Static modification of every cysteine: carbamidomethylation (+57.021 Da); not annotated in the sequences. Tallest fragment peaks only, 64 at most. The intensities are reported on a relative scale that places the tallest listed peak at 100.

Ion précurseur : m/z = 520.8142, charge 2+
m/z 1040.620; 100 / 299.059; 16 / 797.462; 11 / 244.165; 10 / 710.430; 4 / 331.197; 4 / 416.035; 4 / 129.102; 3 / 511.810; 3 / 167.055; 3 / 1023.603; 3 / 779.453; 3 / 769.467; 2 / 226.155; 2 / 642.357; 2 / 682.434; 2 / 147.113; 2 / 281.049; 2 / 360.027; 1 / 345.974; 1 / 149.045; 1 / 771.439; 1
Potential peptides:
* IRGINGVSPK [highly likely]
Mods: none; Formula: C45H81N15O13; Precursor mass error: +0.0 ppm; Explained intensity: 82%; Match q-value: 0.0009; From protein: Large ribosomal subunit protein uL30 (RPL7, P18124); Protein positions: 95-104; Order not shown by the fragments: I1-R2, G3-V7
Ion assignments:
y(1)-H2O	129.102
y(1)	147.113
y(2)-H2O	226.155
y(2)	244.165
y(3)	331.197
parent-H2O^2	511.810
a(7)	682.434
b(7)	710.430
a(8)	769.467
y(8)	771.439
b(8)-H2O	779.453
b(8)	797.462
parent	1040.620

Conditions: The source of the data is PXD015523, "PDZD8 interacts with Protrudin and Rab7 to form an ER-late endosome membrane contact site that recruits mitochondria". The sample derives from Homo sapiens. The sample: strain: HCT116; material: cells; treatment: DSP crosslinking; extract: immunoprecipitation, on-bead tryptic digest. Enzymatic digestion was performed using trypsin. Instrument for these spectra: Q Exactive Plus. Where isotope peaks gave a fragment's charge, it was converted to its singly charged m/z.